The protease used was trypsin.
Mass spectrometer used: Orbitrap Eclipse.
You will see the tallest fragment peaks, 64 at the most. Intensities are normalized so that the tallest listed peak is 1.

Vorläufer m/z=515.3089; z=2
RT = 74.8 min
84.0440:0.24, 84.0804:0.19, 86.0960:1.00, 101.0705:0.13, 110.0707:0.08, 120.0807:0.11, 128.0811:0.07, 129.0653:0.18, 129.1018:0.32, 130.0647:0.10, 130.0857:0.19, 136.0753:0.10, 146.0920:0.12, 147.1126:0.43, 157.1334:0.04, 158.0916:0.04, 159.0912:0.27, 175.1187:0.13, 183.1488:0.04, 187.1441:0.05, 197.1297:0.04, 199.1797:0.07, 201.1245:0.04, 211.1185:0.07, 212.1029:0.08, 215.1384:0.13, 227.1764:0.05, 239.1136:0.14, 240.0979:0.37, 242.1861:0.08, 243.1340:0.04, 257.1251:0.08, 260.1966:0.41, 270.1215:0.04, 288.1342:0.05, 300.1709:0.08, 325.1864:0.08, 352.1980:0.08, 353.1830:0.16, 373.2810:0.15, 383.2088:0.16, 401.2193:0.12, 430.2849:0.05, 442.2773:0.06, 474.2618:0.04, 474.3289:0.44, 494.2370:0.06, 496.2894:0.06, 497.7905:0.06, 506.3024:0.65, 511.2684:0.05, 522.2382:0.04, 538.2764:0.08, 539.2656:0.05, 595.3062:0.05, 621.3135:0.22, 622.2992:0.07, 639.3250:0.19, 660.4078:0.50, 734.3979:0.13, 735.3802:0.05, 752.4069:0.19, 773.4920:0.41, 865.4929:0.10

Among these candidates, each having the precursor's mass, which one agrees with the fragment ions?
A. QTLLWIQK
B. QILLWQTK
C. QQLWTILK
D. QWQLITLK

C, peptide QQLWTILK. Totals of matched b and y ions: 1 for A, 1 for B, 7 for C and 3 for D.

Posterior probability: 99%
Peak labels: 86.0960 = immonium L/I, 506.3024 = precursor-H2O^2, 660.4078 = y5, 474.3289 = y4, 147.1126 = y1, 260.1966 = y2, 773.4920 = y6, 240.0979 = b2-NH3, 129.1018 = y1-H2O, 159.0912 = immonium W, 84.0440 = immonium Q-NH3, 130.0857 = y1-NH3, 752.4069 = b6-H2O, 84.0804 = immonium K-NH3, 639.3250 = b5-H2O, 383.2088 = internal LWT-H2O, 353.1830 = b3-NH3, 373.2810 = y3, 239.1136 = b2-H2O, 215.1384 = internal TI, 101.0705 = a1, 401.2193 = internal LWT, 865.4929 = b7-H2O, 242.1861 = y2-H2O, 352.1980 = b3-H2O, 300.1709 = internal LW, 538.2764 = b4-H2O, 257.1251 = b2, 199.1797 = internal IL-CO, 442.2773 = y7-H2O^2, 227.1764 = internal IL, 539.2656 = b4-NH3, 187.1441 = internal TI-CO, 288.1342 = internal WT, 197.1297 = internal TI-H2O, 270.1215 = internal WT-H2O